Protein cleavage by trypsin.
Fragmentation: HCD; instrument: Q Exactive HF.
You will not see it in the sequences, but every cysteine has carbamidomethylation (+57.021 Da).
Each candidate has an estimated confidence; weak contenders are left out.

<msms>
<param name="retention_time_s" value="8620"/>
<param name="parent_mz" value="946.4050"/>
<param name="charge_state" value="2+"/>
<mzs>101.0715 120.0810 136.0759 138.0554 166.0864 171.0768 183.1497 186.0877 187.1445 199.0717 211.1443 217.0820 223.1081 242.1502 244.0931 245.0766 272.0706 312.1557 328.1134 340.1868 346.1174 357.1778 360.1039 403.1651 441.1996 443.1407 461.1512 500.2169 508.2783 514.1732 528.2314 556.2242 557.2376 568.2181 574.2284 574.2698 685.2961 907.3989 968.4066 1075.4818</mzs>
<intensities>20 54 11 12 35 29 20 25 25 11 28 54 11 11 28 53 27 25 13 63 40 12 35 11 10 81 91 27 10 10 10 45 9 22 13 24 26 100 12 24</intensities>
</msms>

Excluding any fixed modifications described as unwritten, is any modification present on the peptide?
No modifications to list.

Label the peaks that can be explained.
101.07 [immonium Q], 120.08 [immonium F], 166.09 [y1], 183.15 [int. PL-CO], 186.09 [int. GQ], 211.14 [int. PL], 217.08 [a2], 223.11 [y2], 242.15 [int. LQ], 244.09 [int. QD], 245.08 [b2], 340.19 [int. PLE], 346.12 [int. CGQ], 357.18 [int. LQD], 360.10 [b3], 403.17 [int. LEC], 443.14 [b4-H2O], 461.15 [b4], 500.22 [int. PLEC], 508.28 [int. PAPLE], 556.22 [b5-H2O], 557.24 [int. PLECG], 568.22 [y5], 574.23 [b5], 685.30 [int. PLECGQ], 907.40 [y8], 1075.48 [y10]

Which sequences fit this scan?
DEDTLQDPAPLECGQGF, probability 99%

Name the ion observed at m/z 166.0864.
mz=166.0864; ion=y1; description=the last residue (F), charge 1+